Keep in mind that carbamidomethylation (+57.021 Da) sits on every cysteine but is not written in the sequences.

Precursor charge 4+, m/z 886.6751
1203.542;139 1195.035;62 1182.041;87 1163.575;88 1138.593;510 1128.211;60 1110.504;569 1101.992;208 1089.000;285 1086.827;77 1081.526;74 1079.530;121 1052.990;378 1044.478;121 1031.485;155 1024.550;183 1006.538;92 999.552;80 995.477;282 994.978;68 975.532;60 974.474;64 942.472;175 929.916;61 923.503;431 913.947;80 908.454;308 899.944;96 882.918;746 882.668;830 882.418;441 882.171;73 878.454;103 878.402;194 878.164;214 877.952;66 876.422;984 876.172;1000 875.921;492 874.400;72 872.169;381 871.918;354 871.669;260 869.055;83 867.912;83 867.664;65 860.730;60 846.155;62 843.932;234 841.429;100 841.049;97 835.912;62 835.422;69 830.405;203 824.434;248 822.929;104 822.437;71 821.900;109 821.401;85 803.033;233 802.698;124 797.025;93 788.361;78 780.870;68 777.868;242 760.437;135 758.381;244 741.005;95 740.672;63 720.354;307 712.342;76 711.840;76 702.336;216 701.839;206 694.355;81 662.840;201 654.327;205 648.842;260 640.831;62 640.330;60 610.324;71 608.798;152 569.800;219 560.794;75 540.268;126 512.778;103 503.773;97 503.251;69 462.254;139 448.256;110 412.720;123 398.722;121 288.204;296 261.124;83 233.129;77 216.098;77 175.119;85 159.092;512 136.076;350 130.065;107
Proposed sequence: YPIEHGIITNWDDMEKIWHHSFYN(+0.98)ELRV, 0.80; YPIEHGIITNWDDMEKIWHHSFYNELR(+0.98)V, 0.05
Fragment assignments (best match):
m/z 136.076: imm Y
m/z 159.092: imm W
m/z 233.129: a2+
m/z 261.124: b2+
m/z 462.254: b8++
m/z 503.251: b4+
m/z 503.773: b9-H2O++
m/z 512.778: b9++
m/z 560.794: b10-H2O++
m/z 569.800: b10++
m/z 654.327: b11-NH3++
m/z 662.840: b11++
m/z 702.336: y16+++
m/z 711.840: b12-NH3++
m/z 712.342: b12-NH3++ 13C
m/z 720.354: b12++
m/z 777.868: b13++
m/z 874.400: y20+++
m/z 882.171: precursor-H2O++++
m/z 882.418: precursor-NH3++++
m/z 882.668: precursor-NH3++++ 13C
m/z 882.918: precursor-NH3++++ 13C2
m/z 923.503: b8+
m/z 1006.538: b9-H2O+
m/z 1024.550: b9+
m/z 1138.593: b10+
m/z 1195.035: y18-NH3++

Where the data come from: The analysed material came from Homo sapiens. Conditions of this sample: clinical group: histologically normal; time: adult; material: CD4+ T cells; extract: SDS-PAGE gel protein fractionation; method: gel fractionation, LTQ Orbitrap Velos; fraction: 24. Peptide fragmentation: HCD.